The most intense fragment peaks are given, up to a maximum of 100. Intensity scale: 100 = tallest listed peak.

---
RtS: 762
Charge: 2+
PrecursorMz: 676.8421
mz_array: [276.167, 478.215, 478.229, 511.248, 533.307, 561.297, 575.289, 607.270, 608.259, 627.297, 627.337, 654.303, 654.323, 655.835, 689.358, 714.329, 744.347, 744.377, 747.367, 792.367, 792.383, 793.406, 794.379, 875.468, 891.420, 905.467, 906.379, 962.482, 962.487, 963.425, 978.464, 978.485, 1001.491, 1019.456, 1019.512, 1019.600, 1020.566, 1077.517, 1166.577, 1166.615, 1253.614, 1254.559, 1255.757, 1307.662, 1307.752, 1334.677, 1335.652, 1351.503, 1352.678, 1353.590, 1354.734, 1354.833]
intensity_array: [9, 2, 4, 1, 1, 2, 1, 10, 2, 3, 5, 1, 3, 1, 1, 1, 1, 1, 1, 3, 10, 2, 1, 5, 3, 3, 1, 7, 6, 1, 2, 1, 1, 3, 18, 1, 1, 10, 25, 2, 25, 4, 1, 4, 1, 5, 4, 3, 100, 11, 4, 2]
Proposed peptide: VSFGGLK(cam)ESDTR (prob. 85%)
Molecular formula: C57H93N17O21
Calculated mass: 1351.6732 Da
Precursor mass error: -2.6 ppm
Cleavages seen: 9 of 11
Residues whose order the peaks leave open: T11-R12
What each peak is: 276.167 is y2, 478.229 is y4, 607.270 is y5, 792.383 is y6, 905.467 is y7, 1019.512 is y9, 1166.577 is y10, 1253.614 is y11, 561.297 is b6, 875.468 is b8, 962.487 is b9, 1077.517 is b10, 1001.491 is y9-18, 575.289 is y10-17(2+), 533.307 is a6, 1352.678 is parent

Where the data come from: The biological source of the sample is Oryza sativa. Sample conditions: strain: Zhonghua 11; genotype: pAct::DNR1-Flag transgenic; treatment: anti-Flag co-immunoprecipitation of DNR1-Flag; extract: anti-Flag immunoprecipitate, gel band. The enzyme used for digestion was trypsin. Peptides were fragmented with CID and the spectra were recorded on autoflex.